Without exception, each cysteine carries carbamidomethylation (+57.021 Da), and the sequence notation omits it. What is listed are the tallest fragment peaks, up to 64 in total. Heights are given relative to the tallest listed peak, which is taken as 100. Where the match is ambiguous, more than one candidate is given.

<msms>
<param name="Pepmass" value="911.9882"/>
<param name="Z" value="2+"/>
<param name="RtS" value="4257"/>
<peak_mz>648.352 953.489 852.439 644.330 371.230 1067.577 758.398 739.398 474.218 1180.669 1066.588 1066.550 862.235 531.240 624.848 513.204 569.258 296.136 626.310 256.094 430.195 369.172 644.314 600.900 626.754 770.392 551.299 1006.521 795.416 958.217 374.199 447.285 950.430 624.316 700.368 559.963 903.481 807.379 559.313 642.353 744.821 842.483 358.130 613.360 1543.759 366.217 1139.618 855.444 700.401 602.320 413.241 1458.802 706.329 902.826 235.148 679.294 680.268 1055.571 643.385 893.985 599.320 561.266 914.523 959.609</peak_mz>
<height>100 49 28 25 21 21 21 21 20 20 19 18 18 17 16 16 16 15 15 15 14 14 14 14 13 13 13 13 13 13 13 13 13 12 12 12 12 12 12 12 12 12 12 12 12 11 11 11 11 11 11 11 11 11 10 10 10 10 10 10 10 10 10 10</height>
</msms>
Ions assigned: 551.299 y4 | 648.352 y5 +P | 795.416 y6 +F | 852.439 y7 +G | 953.489 y8 +T | 1066.588 y9 +I | 770.392 y14^2 | 371.230 b4 | 644.330 b7 +GSE | 626.310 b7-18 | 739.398 b8-18 | 903.481 p-17^2
Call: GIISGSELITGFPWAFK (confidence 0.99)
Modifications: none; Elemental formula: C88H131N19O23; Calculated mass: 1821.9665 Da; Intensity explained: 33%; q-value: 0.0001; Order not fixed by the main ion series: G1-I3, G5-E7, W14-K17

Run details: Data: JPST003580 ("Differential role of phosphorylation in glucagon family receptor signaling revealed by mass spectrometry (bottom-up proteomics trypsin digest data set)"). Species: Homo sapiens. Sample details: strain: FreeStyle 293-F; material: cells; treatment: vehicle (DMSO); time: 10 min. Proteolysis: trypsin.